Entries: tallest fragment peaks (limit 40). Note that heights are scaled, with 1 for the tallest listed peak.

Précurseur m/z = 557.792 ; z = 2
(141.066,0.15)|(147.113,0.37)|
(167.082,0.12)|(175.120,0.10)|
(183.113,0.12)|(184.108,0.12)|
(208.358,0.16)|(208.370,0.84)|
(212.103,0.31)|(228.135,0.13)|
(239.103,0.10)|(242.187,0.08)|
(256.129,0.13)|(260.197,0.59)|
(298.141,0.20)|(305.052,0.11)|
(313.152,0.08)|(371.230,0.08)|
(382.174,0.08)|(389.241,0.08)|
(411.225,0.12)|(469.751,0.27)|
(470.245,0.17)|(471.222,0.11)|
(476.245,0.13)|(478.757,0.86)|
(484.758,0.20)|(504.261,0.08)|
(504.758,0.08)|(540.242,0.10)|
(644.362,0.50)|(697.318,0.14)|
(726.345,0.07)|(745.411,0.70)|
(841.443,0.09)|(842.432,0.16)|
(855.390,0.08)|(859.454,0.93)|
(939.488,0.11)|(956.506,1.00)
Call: (cam)-TPNTSPAELK (85%) or something else (15%)
Calculated mass: 1113.5666 Da; Explained intensity: 76%; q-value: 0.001; Source protein: Vitamin D-binding protein (Gc, P21614); Taxon: Mus musculus; Observed mass: 1113.569 Da; Order taken from the database: S5-A7
Interpreted peaks: 147.113 y1, 184.108 int(PN-CO), 212.103 int(PN), 228.135 a2, 242.187 y2-H2O, 256.129 b2, 260.197 y2, 298.141 int(PAE), 313.152 int(PNT), 371.230 y3-H2O, 389.241 y3, 411.225 int(PAEL), 469.751 y9-H2O²⁺, 470.245 y9-NH3²⁺, 471.222 b4, 478.757 y9²⁺, 540.242 b5-H2O, 644.362 y6, 726.345 b7, 745.411 y7, 841.443 y8-H2O, 842.432 y8-NH3, 855.390 b8, 859.454 y8, 939.488 y9-NH3, 956.506 y9

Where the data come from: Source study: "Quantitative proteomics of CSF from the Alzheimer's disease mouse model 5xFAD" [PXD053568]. Species of origin: Mus musculus. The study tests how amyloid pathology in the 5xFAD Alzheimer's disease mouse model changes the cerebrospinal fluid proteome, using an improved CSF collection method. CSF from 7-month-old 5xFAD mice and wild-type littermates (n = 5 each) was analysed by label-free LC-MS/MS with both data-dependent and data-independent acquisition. Recorded for this sample: material: cerebrospinal fluid. The enzyme used for digestion was trypsin. Mass spectrometer Q Exactive HF, fragmentation HCD.